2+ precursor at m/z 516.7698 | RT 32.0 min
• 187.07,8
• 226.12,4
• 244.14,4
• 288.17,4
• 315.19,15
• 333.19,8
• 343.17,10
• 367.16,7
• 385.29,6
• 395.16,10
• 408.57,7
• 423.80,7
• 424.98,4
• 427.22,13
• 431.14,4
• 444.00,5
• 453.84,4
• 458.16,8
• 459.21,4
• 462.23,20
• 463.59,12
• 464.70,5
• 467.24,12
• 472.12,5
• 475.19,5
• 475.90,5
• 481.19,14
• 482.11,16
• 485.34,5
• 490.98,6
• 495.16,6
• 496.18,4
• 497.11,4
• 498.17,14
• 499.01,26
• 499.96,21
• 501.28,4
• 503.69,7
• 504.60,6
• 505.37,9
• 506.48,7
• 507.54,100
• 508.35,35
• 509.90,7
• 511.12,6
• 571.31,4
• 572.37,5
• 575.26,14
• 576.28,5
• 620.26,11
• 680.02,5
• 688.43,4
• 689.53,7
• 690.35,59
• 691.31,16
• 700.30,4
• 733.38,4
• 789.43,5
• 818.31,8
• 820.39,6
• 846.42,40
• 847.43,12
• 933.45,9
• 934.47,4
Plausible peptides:
* VSGVDLETGR, 99%
Mods: none; Chemical formula: C42H73N13O17; Precursor mass error: +0.3 ppm; Explained intensity: 53%; Precursor neutral mass: 1031.525 Da; Order not fixed by the main ion series: T8-R10
Fragment ions: 333.19 = y3, 462.23 = y4, 575.26 = y5, 288.17 = y5 2+, 690.35 = y6, 789.43 = y7, 395.16 = y7 2+, 846.42 = y8, 423.80 = y8 2+, 933.45 = y9, 467.24 = y9 2+, 187.07 = b2, 244.14 = b3, 343.17 = b4, 458.16 = b5, 571.31 = b6, 700.30 = b7, 226.12 = b3-H2O, 315.19 = a4 or y3-H2O, 507.54 = prec-H2O 2+, 576.28 = y5 isotope, 691.31 = y6 isotope, 847.43 = y8 isotope, 934.47 = y9 isotope

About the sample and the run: The peptides result from digestion with trypsin. Peptides were fragmented with CID. The fragment scans are low resolution (about ±0.5 m/z).